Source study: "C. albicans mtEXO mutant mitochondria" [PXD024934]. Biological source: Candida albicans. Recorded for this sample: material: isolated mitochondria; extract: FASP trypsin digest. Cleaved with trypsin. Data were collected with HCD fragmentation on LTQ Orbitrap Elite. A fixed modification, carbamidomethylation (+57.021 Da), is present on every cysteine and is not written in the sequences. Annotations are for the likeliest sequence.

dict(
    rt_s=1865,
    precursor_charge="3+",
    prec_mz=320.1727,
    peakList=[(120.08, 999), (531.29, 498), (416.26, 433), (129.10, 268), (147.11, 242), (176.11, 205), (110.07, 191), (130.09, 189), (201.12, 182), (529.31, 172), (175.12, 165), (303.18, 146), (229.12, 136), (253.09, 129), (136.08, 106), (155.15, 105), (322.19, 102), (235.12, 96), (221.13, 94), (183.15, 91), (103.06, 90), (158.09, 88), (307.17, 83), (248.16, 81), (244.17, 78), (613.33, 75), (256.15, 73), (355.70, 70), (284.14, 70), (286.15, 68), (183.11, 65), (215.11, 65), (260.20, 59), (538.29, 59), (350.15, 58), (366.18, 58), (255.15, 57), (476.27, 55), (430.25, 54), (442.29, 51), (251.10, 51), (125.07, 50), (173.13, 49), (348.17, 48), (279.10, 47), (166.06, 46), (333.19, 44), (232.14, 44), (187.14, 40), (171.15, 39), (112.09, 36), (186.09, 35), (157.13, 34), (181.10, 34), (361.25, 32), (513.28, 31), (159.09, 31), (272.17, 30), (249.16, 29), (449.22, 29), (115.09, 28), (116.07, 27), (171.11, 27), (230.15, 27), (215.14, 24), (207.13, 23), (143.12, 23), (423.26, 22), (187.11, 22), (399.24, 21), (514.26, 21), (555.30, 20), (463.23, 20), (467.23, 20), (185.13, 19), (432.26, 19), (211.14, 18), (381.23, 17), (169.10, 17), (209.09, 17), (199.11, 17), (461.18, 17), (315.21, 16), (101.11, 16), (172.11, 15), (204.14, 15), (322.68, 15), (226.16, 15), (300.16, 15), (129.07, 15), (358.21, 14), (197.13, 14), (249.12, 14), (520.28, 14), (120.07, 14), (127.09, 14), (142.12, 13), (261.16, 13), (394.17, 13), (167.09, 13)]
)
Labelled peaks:
y(1) +K	147.11
y(2) +T	248.16
y(3) +I	361.25
y(4) +D	476.27
y(5) +H	613.33
y(5)++	307.17
y(6)++ +P	355.70
b(2) +FT	249.12
y(1)-H2O	129.10
y(1)-NH3	130.09
y(2)-H2O	230.15
y(2)-NH3++	116.07
a(2)	221.13
internal PHD	350.15
internal HDI	366.18
internal PHDI	463.23
internal HDIT	467.23
Imm-K	101.11
Imm-H	110.07
Imm-F	120.08
Assignment: FTPHDITK
Confidence: firm
Elemental formula: C44H67N11O13
Calculated mass: 957.4920 Da
Backbone bonds with an ion: 6 of 7
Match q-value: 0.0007
Source protein: ATPase expression protein 2, mitochondrial (CAALFM_C306740WA, Q5ADL2)
Position in protein: 177-184
Protein's organism: Candida albicans
Order not shown by the fragments: F1-T2